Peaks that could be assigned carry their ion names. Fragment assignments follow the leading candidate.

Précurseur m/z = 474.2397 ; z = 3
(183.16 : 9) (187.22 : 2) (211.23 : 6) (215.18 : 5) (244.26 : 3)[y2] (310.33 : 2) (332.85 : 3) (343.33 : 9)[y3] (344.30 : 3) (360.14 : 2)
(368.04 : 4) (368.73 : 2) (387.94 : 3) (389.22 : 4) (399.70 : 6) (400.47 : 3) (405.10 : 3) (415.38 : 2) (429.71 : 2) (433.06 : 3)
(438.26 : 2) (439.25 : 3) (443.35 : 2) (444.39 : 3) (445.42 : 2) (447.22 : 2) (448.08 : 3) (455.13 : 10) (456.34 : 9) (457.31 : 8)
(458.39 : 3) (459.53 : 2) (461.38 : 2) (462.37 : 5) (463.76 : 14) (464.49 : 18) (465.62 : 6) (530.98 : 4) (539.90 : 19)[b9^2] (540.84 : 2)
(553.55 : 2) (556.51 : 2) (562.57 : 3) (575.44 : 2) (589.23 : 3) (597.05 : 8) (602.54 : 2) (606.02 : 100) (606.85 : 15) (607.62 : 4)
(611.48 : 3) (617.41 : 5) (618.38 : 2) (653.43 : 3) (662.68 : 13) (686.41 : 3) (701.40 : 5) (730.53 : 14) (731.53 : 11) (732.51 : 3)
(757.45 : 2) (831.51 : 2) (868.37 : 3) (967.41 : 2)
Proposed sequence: WFMAAVAWDVPK (fair, 80%)
Precursor neutral mass: 1419.697 Da

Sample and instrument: The analysed material came from Homo sapiens. Digestion: trypsin. The data were collected using CID fragmentation. Low-resolution MS/MS; allow 0.5 m/z on fragment masses.